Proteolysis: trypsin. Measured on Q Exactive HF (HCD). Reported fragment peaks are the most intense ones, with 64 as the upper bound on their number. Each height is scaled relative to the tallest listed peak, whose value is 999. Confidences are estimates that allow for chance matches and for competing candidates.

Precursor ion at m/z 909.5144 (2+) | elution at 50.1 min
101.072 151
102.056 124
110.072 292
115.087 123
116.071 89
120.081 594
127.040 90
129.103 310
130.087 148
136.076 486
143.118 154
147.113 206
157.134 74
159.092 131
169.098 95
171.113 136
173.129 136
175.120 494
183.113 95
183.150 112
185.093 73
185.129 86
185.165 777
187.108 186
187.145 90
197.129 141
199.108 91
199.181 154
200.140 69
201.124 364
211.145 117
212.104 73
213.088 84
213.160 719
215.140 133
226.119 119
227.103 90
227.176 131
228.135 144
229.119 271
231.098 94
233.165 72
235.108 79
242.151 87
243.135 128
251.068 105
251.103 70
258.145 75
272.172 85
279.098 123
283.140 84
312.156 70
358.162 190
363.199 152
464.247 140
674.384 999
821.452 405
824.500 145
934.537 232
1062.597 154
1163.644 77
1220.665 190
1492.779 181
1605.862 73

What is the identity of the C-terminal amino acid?
Arginine (R).

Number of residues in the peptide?
Its length is 18 residues.

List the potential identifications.
VILGGGTGTQLFPLTSTR
Chance of being right: 99%

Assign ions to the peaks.
ion	m/z
y1	175.120
y3	363.199
y4	464.247
y6	674.384
y7	821.452
y8	934.537
y9	1062.597
y10	1163.644
y11	1220.665
y15	1492.779
y16	1605.862
b2	213.160
a2	185.165
int(LG-CO)	143.118
int(LG)	171.113
int(PL-CO)	183.150
int(LT-CO)	187.145
int(LT-H2O)	197.129
int(IL-CO)	199.181
int(PL)	211.145
int(LT)	215.140
int(IL)	227.176
int(LGG)	228.135
int(QL)	242.151
immonium Q	101.072
immonium F	120.081

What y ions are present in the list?
y1, y3, y4, y6, y7, y8, y9, y10, y11, y15 and y16.

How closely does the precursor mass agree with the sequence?
+5.2 ppm, based on a calculated m/z of 909.5096.

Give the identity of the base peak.
The ion y6 gives the peak at m/z 674.384; it corresponds to the last 6 residues (PLTSTR), charge 1+.